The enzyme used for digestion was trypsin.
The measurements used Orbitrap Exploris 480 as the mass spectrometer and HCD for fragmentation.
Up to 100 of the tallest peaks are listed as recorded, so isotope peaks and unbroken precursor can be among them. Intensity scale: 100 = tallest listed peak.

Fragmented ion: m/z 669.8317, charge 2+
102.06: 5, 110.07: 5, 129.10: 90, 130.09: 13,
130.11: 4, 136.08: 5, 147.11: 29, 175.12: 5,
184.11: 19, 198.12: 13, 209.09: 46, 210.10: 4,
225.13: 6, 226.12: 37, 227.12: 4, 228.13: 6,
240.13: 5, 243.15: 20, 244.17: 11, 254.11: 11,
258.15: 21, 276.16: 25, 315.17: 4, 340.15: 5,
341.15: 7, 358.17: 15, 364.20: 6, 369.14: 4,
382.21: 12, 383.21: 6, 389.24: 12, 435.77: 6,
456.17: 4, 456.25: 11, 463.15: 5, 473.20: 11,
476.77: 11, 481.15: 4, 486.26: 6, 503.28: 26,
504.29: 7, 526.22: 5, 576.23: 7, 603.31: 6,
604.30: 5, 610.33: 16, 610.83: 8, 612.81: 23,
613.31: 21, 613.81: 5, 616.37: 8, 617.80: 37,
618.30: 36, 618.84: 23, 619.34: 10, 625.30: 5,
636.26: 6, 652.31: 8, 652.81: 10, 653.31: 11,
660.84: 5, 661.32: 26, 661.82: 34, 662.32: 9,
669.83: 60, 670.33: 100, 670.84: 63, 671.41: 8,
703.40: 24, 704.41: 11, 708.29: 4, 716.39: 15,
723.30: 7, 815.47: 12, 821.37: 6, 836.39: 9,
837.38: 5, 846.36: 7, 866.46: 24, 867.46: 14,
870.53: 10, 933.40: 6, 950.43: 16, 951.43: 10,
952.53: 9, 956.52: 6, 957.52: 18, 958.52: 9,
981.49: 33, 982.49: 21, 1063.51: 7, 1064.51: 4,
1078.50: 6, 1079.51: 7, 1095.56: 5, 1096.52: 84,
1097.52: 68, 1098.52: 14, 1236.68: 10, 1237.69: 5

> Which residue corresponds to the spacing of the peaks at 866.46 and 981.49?
That is a gap of 115.03, so it matches aspartate (D) (residue mass 115.03).

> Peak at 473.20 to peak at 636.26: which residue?
Here the gap is 163.06, a match for tyrosine (Y) with its residue mass of 163.06.

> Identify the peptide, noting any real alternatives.
NKDDYSINIEK (99%)

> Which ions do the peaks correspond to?
147.11,y1
276.16,y2
389.24,y3
503.28,y4
616.37,y5
703.40,y6
866.46,y7
981.49,y8
1096.52,y9
612.81,y10²⁺
243.15,b2
358.17,b3
473.20,b4
636.26,b5
723.30,b6
836.39,b7
950.43,b8
1063.51,b9
129.10,y1-H2O
130.09,y1-NH3
258.15,y2-H2O
486.26,y4-NH3
1078.50,y9-H2O
225.13,b2-H2O
226.12,b2-NH3
341.15,b3-NH3
456.17,b4-NH3
933.40,b8-NH3
661.32,precursor-NH3²⁺
669.83,precursor²⁺
228.13,IN internal
315.17,SIN internal
102.06,imm. E
136.08,imm. Y
130.11,y1-H2O+i
227.12,b2-NH3+i
504.29,y4+i
613.31,y10²⁺+i
613.81,y10²⁺+2i
661.82,precursor-NH3²⁺+i
662.32,precursor-NH3²⁺+2i
704.41,y6+i
867.46,y7+i
951.43,b8+i
982.49,y8+i
1064.51,b9+i
1079.51,y9-H2O+i
1097.52,y9+i
1098.52,y9+2i